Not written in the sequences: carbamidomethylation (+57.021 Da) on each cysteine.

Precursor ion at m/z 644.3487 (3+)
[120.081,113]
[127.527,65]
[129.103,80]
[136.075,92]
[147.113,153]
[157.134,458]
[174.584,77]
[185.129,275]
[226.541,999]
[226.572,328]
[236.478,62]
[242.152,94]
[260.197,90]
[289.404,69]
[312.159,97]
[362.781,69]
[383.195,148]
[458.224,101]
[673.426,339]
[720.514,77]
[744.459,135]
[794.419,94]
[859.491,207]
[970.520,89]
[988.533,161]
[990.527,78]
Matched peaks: 147.113 (y1), 260.197 (y2), 673.426 (y7), 744.459 (y8), 859.491 (y9), 988.533 (y10), 185.129 (b2), 129.103 (y1-18), 970.520 (y10-18), 383.195 (b4-18), 157.134 (a2), 242.152 (int. IQ), 458.224 (int. ESIQ)
Proposed peptide: AIESIQSTIEDAGGSLVIK
Probability correct: 90%
Modified residues: none
Elemental formula: C83H143N21O31
Monoisotopic mass: 1930.0259 Da
Mass error: -0.8 ppm
Protein: S1 motif domain-containing protein (FOMPIDRAFT_1030975, S8E3E3)
Order not fixed by the main ion series: A1-I2, E3-I9, G13-V17

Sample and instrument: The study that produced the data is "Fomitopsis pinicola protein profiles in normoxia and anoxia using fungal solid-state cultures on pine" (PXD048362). The sample was prepared from Fomitopsis pinicola. The proteins underwent trypsin digestion. Spectrometer: Orbitrap Exploris 480.